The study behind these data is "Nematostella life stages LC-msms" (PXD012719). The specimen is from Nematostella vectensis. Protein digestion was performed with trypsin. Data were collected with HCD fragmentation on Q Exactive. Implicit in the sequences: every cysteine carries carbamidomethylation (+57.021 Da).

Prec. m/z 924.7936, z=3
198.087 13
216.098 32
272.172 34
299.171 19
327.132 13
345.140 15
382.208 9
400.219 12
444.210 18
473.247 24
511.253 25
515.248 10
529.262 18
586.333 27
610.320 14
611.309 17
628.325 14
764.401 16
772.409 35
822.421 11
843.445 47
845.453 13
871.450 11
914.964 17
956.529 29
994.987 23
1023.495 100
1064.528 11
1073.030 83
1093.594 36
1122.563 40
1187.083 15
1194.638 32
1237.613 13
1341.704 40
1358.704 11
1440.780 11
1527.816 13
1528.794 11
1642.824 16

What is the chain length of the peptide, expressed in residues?
25 residues.

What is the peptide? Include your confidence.
AINTEVVGCSVDSVFTHLAWINSPR
Estimated probability: 99%

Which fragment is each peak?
{"198.087": "internal NT-18", "216.098": "internal NT", "272.172": "y2", "299.171": "b3", "327.132": "internal NTE-18", "345.140": "internal NTE", "382.208": "b4-18", "400.219": "b4", "444.210": "internal NTEV", "473.247": "y4", "511.253": "b5-18", "529.262": "b5", "586.333": "y5", "610.320": "b6-18", "611.309": "b6-17", "628.325": "b6", "764.401": "y13^2+", "772.409": "y6", "843.445": "y7", "871.450": "y15^2+", "914.964": "y16^2+", "956.529": "y8", "994.987": "y17^2+", "1023.495": "y18^2+", "1064.528": "y19-17^2+", "1073.030": "y19^2+", "1093.594": "y9", "1122.563": "y20^2+", "1187.083": "y21^2+", "1194.638": "y10", "1237.613": "y22^2+", "1341.704": "y11", "1440.780": "y12", "1527.816": "y13", "1642.824": "y14"}

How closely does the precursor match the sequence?
Compared with the calculated m/z (924.7973), the error amounts to -4.0 ppm.